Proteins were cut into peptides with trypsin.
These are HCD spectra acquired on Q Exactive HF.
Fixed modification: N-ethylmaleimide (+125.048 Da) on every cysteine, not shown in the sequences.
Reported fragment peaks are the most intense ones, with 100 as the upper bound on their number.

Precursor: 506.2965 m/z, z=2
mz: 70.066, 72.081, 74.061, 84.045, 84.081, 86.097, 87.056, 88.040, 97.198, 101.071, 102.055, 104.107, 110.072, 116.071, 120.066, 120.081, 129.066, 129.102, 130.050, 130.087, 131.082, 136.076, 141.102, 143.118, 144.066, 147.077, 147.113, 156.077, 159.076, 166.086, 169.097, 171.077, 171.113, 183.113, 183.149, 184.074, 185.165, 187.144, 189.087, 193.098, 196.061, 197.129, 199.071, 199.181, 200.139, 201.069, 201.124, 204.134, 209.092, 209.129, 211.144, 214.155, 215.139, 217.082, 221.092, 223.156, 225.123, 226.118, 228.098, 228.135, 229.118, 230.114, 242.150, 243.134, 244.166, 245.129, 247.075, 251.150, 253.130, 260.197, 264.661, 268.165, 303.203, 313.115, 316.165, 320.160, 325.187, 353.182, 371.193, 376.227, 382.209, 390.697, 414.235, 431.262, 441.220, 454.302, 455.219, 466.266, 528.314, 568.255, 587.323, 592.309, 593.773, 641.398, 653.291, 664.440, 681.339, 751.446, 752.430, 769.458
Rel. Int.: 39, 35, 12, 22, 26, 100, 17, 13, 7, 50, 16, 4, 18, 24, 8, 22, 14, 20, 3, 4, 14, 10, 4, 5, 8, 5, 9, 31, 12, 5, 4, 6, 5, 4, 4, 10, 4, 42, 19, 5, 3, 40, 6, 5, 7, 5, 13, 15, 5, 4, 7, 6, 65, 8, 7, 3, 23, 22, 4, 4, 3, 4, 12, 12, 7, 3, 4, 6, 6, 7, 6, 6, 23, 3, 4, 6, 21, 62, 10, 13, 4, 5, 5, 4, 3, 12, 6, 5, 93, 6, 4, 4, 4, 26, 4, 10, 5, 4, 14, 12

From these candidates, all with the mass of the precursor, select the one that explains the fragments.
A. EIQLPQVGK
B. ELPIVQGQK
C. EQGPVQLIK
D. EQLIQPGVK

Result: A, EIQLPQVGK. Per candidate, the matched b and y ions number 10 for A, 3 for B, 2 for C and 6 for D.

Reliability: 0.99
Ions assigned: 147.113 [y1] | 204.134 [y2] | 303.203 [y3] | 431.262 [y4] | 528.314 [y5] | 264.661 [y5++] | 641.398 [y6] | 769.458 [y7] | 243.134 [b2] | 371.193 [b3] | 129.102 [y1-H2O] | 130.087 [y1-NH3] | 414.235 [y4-NH3] | 752.430 [y7-NH3] | 225.123 [b2-H2O] | 353.182 [b3-H2O] | 466.266 [b4-H2O] | 102.055 [a1] | 215.139 [a2] | 183.149 [internal LP-CO] | 200.139 [internal QV-CO] | 211.144 [internal LP] | 214.155 [internal IQ-CO] | 226.118 [internal PQ] | 228.135 [internal QV] | 242.150 [internal IQ] | 325.187 [internal PQV] | 382.209 [internal PQVG] | 70.066 [Imm-P] | 72.081 [Imm-V] | 84.045 [Imm-E-H2O] | 84.081 [Imm-K-NH3] | 86.097 [Imm-L/I] | 101.071 [Imm-Q]